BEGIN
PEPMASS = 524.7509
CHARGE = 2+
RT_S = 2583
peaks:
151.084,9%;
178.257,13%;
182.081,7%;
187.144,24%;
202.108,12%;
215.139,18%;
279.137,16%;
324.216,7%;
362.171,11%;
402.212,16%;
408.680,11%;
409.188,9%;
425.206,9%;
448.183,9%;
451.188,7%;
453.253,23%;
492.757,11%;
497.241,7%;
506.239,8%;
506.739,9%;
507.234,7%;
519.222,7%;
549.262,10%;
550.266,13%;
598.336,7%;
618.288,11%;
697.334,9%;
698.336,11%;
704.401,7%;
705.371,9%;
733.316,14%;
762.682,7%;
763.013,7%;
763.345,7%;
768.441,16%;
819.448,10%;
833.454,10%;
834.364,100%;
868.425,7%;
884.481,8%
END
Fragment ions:
y7 834.364
a2 187.144
b2 215.139
y6 733.316
y7-H2O++ 408.680
y5 618.288
y3 448.183
b8-H2O++ 425.206
y4 519.222
y1 182.081
What it could be:
1. TLTDVAHEY (0.99)
PTMs: none; Elemental formula: C46H69N11O17; Share of listed intensity explained: 41%; Cleavages seen: 6 of 8; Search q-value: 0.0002; Source protein: STAGA complex 65 subunit gamma (SUPT7L, O94864); Organism: Homo sapiens; Order not fixed by the main ion series: T1-L2, H7-E8

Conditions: The sample originates from Homo sapiens. Recorded for this sample: material: brain tumor tissue; clinical group: medulloblastoma; extract: HLA class I immunoprecipitation (W6/32). Protease: none. The peptide ions were fragmented by CID; the mass spectrometer was Orbitrap Fusion Lumos.